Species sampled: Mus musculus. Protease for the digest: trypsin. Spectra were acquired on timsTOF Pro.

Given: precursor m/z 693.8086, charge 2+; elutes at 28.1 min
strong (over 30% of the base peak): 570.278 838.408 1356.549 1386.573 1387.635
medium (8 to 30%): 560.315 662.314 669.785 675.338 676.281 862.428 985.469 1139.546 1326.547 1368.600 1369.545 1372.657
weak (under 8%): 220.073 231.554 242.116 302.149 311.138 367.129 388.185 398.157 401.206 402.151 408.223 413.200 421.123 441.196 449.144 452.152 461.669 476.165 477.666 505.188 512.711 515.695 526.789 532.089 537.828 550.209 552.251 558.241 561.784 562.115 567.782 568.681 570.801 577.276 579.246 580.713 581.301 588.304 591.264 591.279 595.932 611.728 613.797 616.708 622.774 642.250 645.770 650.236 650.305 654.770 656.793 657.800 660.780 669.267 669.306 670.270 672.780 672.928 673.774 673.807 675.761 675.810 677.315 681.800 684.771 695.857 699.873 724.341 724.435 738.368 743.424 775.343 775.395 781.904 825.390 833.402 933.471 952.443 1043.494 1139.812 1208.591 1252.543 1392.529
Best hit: C(+57.02)SPGFYDLQSGR (secure)
Chemical formula: C59H87N17O20S; Bond coverage: 6 of 11; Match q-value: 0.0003; Protein match: Laminin subunit gamma-3 (Lamc3, Q9R0B6); Organism: Mus musculus; Precursor neutral mass: 1385.603 Da
Annotation: 560.315 (y(5)) | 675.338 (y(6)) | 838.408 (y(7)) | 985.469 (y(8)) | 1139.546 (y(10)) | 570.278 (y(10)²⁺) | 613.797 (y(11)²⁺) | 402.151 (b(4)) | 302.149 (y(3)-NH3) | 1208.591 (y(11)-H2O) | 220.073 (a(2)) | 242.116 (internal SPG)